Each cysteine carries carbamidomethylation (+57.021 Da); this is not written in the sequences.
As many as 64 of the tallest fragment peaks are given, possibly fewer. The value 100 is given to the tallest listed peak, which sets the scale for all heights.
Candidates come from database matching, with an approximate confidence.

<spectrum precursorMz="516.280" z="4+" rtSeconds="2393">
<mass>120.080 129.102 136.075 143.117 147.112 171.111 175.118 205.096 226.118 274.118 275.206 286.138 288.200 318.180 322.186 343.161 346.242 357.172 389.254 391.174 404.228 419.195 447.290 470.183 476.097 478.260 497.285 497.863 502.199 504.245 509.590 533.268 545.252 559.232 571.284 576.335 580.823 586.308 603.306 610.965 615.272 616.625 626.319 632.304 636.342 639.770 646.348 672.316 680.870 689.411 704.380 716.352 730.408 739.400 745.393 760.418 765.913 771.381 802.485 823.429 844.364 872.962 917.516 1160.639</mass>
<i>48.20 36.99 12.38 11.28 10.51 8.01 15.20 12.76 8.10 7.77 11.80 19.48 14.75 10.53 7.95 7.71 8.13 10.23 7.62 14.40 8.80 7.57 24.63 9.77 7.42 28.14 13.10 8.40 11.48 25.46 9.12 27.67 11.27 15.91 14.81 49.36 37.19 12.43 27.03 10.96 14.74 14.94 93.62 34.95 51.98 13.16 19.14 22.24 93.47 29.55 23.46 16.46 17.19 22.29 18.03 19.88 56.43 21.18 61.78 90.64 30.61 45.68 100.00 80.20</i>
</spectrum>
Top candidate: FGLVDAVAEDKDLLETAKK
P(correct): 0.99
Other contenders: none
Chemical formula: C92H152N22O31; Matched intensity: 58%; Backbone bonds with an ion: 15 of 18; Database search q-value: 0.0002; Source protein: 3-hydroxyacyl-CoA dehydrogenase (PPAR00522_LOCUS4198, A0A7S0UTE4); Location: 174-192; Measured neutral mass: 2061.091 Da; Residues the ladder does not order: F1-G2, A8-E9, D10-K11
Interpreted peaks:
- 120.080: immonium F
- 129.102: y1-H2O+
- 143.117: internal GL-CO
- 147.112: y1+
- 171.111: internal GL
- 205.096: b2+
- 275.206: y2+
- 286.138: internal VDA
- 318.180: b3+
- 346.242: y3+
- 357.172: internal DAVA
- 447.290: y4+
- 576.335: y5+
- 580.823: y10++
- 603.306: b6+
- 636.342: y11-H2O++
- 680.870: y12++
- 689.411: y6+
- 730.408: y13++
- 765.913: y14++
- 802.485: y7+
- 823.429: y15++
- 872.962: y16++
- 917.516: y8+
- 1160.639: y10+

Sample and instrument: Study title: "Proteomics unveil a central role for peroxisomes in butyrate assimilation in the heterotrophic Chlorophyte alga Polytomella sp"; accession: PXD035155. Sample organism: Polytomella sp. SAG 198.80. Sample details: strain: SAG 198.80; material: cells; medium: HAP medium with acetate (1 gC/L); time: exponential growth phase. The peptides come from proteins digested with trypsin. What were the spectra measured on? Q Exactive HF.